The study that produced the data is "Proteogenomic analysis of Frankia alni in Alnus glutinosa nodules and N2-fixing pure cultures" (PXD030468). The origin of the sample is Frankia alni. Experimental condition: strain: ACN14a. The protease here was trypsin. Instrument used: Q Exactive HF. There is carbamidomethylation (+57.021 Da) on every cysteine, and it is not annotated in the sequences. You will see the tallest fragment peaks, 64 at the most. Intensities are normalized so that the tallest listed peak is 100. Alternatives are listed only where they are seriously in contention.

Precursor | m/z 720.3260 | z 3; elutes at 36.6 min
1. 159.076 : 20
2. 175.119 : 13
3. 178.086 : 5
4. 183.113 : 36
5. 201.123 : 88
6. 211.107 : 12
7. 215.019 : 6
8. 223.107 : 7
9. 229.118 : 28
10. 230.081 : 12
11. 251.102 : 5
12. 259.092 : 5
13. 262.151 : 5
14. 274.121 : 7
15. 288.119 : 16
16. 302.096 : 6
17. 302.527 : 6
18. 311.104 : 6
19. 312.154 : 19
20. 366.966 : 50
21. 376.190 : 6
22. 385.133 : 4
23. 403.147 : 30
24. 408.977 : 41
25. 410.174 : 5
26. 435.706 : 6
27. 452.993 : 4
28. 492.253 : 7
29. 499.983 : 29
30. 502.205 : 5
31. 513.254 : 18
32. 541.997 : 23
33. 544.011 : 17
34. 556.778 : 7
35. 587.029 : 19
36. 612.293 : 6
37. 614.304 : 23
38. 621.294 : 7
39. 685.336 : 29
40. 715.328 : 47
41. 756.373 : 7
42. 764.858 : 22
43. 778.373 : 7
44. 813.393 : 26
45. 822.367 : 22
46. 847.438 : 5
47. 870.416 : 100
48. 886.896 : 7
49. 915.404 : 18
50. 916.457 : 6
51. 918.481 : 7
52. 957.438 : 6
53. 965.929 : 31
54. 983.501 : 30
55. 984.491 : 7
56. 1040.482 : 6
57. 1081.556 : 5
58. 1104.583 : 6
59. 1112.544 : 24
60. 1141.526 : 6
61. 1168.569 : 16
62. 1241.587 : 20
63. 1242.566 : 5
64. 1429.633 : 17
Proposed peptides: {"EVTGEDVGMEELGGAATHNSR": "99%"}
Modifications: none
Formula: C86H139N27O36S
Share of listed intensity explained: 66%
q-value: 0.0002
Source protein: Propionyl-CoA carboxylase beta chain (PCCase) (Propanoyl-CoA:carbon dioxide ligase) (pcc, Q0RRE6)
Residues: 168-188
Marked peaks: internal TG = 159.076, y1 = 175.119, a2 = 201.123, b2-H2O = 211.107, b2 = 229.118, internal EE = 259.092, y2 = 262.151, internal TGE = 288.119, internal GED = 302.096, b3-H2O = 312.154, y3 = 376.190, internal TGED = 403.147, y9 2+ = 435.706, y10 2+ = 492.253, y4 = 513.254, y11 2+ = 556.778, y12-H2O 2+ = 612.293, y5 = 614.304, y12 2+ = 621.294, y6 = 685.336, y14 2+ = 715.328, y7 = 756.373, y15 2+ = 764.858, y8 = 813.393, y16 2+ = 822.367, y9 = 870.416, y17 2+ = 886.896, y18 2+ = 915.404, y19 2+ = 965.929, y10 = 983.501, y11 = 1112.544, y12 = 1241.587, y14 = 1429.633